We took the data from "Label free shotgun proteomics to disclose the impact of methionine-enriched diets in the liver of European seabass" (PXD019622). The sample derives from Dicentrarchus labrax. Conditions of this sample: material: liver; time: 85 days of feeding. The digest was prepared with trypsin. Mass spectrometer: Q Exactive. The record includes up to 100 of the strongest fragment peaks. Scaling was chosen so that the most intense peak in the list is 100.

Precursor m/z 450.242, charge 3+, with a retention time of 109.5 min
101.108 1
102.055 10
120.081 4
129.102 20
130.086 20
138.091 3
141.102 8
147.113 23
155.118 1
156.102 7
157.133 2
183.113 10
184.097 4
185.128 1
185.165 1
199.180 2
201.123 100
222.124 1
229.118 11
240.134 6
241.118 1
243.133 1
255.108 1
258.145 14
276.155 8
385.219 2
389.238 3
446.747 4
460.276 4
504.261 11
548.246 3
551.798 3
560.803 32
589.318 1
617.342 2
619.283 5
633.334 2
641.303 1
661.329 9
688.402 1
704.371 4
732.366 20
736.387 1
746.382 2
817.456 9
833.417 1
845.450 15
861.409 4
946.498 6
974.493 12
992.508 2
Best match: DLLDRFEALEK
Reliability: very high
Lower-ranked matches: none in contention
Chemical formula: C60H97N15O20
Calculated mass: 1347.7034 Da
Explained intensity: 67%
Backbone bonds with an ion: 10 of 10
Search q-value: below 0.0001
Protein match: glutathione transferase (A0A8C4HZ74)
Species: Dicentrarchus labrax
Order not shown by the fragments: none
Peak identities:
immonium K	101.11
immonium E	102.06
immonium F	120.08
y1-H2O	129.10
y1-NH3	130.09
y1	147.11
int(AL-CO)	157.13
int(AL)	185.13
a2	201.12
b2	229.12
int(LE)	243.13
y2-H2O	258.15
y2	276.16
int(LDR)	385.22
y3	389.24
y7^2	446.75
y4	460.28
y8^2	504.26
int(DRFE)	548.25
y9-H2O^2	551.80
y9^2	560.80
y5	589.32
y10^2	617.34
y6	736.39